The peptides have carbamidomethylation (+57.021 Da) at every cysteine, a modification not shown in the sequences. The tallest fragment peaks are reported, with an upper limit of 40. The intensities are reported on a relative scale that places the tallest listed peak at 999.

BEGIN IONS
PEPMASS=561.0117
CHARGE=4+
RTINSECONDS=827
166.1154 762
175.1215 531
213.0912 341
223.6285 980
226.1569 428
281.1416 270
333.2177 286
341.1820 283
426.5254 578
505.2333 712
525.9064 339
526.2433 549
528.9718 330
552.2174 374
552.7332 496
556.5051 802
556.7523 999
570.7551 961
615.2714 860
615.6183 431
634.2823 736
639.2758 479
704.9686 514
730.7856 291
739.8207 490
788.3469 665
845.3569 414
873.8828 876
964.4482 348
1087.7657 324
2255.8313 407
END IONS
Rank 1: KPDGPGGGPGGSHMGGNYGDDRR (99%)
Modifications: none
Molecular formula: C90H137N33O33S
Theoretical neutral mass: 2239.9777 Da
Mass error: +17.8 ppm
Share of listed intensity explained: 81%
Cleavages seen: 15 of 22
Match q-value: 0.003
Cleavage: one end was not made by the enzyme
What each peak is: 175.1215 is y1 | 166.1154 is y2^2 | 223.6285 is y3^2 | 281.1416 is y4^2 | 505.2333 is y9^2 | 570.7551 is y10^2 | 639.2758 is y11^2 | 426.5254 is y11^3 | 739.8207 is y14^2 | 788.3469 is y15^2 | 525.9064 is y15^3 | 845.3569 is y17^2 | 873.8828 is y18^2 | 615.2714 is y19^3 | 634.2823 is y20^3 | 704.9686 is y22^3 | 226.1569 is b2 | 341.1820 is b3 | 964.4482 is b12 | 556.5051 is precursor-18^4 | 556.7523 is precursor-17^4 | 526.2433 is y15^3+i

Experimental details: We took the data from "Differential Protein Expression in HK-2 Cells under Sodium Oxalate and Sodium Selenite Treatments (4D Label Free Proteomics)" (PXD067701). Organism of origin: Homo sapiens. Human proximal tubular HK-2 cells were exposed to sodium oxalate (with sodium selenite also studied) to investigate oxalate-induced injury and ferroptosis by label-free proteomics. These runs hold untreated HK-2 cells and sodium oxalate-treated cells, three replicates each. Sample details: strain: HK-2; material: cells; treatment: sodium oxalate. Digested with trypsin. The mass spectrometer used was Q Exactive, with HCD as the fragmentation method.